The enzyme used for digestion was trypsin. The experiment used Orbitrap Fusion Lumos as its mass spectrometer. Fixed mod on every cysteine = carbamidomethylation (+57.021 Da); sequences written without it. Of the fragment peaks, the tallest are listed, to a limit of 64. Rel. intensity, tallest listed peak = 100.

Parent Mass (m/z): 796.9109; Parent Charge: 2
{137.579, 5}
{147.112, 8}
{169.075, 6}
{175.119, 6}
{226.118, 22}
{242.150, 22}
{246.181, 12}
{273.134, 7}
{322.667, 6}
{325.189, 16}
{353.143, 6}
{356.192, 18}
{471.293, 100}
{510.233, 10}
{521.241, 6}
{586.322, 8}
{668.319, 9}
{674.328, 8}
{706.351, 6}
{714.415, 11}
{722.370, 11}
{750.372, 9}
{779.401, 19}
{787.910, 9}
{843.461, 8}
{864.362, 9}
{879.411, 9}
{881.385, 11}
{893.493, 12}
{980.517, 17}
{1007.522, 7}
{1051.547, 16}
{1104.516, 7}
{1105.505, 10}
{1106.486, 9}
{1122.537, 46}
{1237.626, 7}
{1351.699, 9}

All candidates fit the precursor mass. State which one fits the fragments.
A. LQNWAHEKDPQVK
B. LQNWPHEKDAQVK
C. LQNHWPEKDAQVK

LQNWAHEKDPQVK (A). Matched b and y ion counts: 17 for A, 8 for B and 7 for C.

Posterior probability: 99%
Interpreted peaks:
ion	m/z
y1	147.112
internal PQ	226.118
b2	242.150
y2	246.181
internal PQV	325.189
b3	356.192
y4	471.293
internal HEKD	510.233
y5	586.322
b11^2+	674.328
y6	714.415
a6	722.370
b6	750.372
parent-H2O^2+	787.910
y7	843.461
b7	879.411
y8	980.517
b8	1007.522
y9	1051.547
b9-H2O	1104.516
b9-NH3	1105.505
b9	1122.537
y10	1237.626
y11	1351.699